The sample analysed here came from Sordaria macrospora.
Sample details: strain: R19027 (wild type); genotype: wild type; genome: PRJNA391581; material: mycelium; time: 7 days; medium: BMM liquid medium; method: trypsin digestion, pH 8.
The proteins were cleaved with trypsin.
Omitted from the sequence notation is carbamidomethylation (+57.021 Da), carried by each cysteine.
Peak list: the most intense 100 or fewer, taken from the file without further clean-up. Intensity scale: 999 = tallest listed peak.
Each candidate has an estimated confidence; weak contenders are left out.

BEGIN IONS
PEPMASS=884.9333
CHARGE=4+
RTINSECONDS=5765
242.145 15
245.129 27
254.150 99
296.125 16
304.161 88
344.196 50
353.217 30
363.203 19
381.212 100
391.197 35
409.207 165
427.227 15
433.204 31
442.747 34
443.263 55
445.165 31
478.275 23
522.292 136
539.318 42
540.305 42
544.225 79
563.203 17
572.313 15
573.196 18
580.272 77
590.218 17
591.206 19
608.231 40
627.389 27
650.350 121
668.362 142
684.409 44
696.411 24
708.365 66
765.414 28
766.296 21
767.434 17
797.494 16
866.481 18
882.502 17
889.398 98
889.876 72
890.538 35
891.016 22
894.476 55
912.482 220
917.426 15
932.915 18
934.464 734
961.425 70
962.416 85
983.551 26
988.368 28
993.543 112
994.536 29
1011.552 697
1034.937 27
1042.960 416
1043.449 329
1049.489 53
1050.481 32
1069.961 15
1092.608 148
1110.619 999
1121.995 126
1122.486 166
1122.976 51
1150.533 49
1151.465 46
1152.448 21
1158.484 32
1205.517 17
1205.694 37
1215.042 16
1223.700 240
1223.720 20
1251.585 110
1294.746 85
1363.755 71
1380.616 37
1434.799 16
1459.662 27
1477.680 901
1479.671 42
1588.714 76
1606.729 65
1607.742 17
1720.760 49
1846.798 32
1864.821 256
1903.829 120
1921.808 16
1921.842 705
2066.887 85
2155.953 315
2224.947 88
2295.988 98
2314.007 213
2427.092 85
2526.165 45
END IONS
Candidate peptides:
  EPSILQPFVVLASAYGSGNEPETTDPEKFEER - 99%
Mods: none
Elemental formula: C157H238N38O55
Share of listed intensity explained: 83%
Cleavages seen: 25 of 31
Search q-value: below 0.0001
Source protein: Glutamate synthase [NADH] (SMACR_02431, A0A8S8ZNE8)
Measured neutral mass: 3535.704 Da
Order not shown by the fragments: E1-L5, P26-E27, E31-R32
Matched peaks: 1110.619 is b10, 1477.680 is y12, 934.464 is y7, 1921.842 is y17, 1011.552 is b9, 1042.960 is y18++, 2155.953 is y19, 1864.821 is y16, 1223.700 is b11, 912.482 is b8, 2314.007 is y21, 409.207 is b4-H2O, 1092.608 is b10-H2O, 668.362 is b6, 522.292 is b5-H2O, 1121.995 is y20++, 650.350 is b6-H2O, 1903.829 is y17-H2O, 993.543 is b9-H2O, 1251.585 is y10, 2295.988 is y21-H2O, 889.398 is y15++, 2224.947 is y20-H2O, 304.161 is y2, 2427.092 is y22, 2066.887 is y18-H2O, 1294.746 is b12, 544.225 is PETTD internal, 580.272 is y4, 1588.714 is y13-H2O, 1363.755 is b13-H2O, 961.425 is y17++, 708.365 is y5, 1606.729 is y13, 443.263 is PFVV internal, 894.476 is b8-H2O, 1049.489 is y8, 344.196 is PFV internal, 1720.760 is y14, 1150.533 is y9, 2526.165 is y23, 540.305 is b5, 539.318 is PSILQ internal, 1205.694 is b11-H2O, 1380.616 is y11, 1846.798 is y16-H2O, 433.204 is y3, 765.414 is b7, 1459.662 is y12-H2O, 627.389 is PFVVLA internal, 245.129 is PF internal, 983.551 is a9, 932.915 is y16++, 1607.742 is y13 13C, 1434.799 is b14-H2O, 296.125 is b3-H2O, 1069.961 is y19-NH3++